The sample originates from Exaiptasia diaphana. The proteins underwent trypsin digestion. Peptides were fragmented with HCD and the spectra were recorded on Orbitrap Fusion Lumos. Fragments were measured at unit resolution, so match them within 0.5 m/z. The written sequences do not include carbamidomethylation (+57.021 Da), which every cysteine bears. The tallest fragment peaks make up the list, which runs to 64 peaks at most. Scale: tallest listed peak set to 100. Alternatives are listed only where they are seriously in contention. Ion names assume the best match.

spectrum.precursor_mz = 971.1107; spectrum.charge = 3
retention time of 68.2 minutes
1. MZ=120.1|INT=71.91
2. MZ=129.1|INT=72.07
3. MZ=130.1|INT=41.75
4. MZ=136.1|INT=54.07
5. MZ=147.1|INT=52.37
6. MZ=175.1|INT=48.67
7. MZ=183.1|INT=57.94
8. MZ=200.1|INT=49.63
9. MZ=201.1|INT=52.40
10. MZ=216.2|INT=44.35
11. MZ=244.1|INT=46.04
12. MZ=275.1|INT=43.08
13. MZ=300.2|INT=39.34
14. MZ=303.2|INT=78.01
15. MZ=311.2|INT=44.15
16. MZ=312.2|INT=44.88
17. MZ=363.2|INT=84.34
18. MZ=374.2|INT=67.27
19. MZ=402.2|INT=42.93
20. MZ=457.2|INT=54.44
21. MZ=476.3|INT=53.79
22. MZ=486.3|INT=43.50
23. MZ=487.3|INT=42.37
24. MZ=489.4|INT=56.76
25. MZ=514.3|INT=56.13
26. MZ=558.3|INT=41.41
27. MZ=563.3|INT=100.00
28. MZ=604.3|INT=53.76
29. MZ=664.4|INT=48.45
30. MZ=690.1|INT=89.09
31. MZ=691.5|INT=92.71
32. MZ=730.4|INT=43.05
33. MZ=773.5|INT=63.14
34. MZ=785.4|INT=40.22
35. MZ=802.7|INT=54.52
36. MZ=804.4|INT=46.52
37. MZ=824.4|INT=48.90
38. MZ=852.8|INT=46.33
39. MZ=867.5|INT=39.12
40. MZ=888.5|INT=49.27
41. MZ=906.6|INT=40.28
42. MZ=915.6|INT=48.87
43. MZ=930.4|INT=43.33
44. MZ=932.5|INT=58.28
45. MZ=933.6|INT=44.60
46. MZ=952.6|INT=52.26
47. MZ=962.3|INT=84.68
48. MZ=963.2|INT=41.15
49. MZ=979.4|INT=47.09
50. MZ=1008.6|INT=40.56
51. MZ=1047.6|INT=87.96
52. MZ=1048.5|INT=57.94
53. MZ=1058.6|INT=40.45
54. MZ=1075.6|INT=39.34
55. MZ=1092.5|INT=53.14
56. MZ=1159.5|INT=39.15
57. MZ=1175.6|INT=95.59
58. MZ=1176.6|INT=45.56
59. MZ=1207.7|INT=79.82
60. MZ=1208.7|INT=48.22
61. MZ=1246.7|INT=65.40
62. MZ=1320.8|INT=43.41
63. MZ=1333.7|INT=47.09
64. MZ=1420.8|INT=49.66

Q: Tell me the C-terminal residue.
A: K (lysine).

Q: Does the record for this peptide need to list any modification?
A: No.

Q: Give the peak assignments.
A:
mz,ion
147.1,y1 +K
363.2,y3 +SE
476.3,y4 +L
563.3,y5 +S
691.5,y6 +Q
804.4,y7 +I
932.5,y8 +Q
1047.6,y9 +D
1175.6,y10 +Q
1246.7,y11 +A
1333.7,y12 +S
1420.8,y13 +S
402.2,b4
979.4,b9
1092.5,b10 +L
690.1,b13^2 +SQA
129.1,y1-18
175.1,a2
933.6,y8 M+1
1048.5,y9 M+1
1176.6,y10 M+1

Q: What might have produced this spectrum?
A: SDAQSCNSELSQALSSAQDQIQSLSEK
Est. probability: 0.99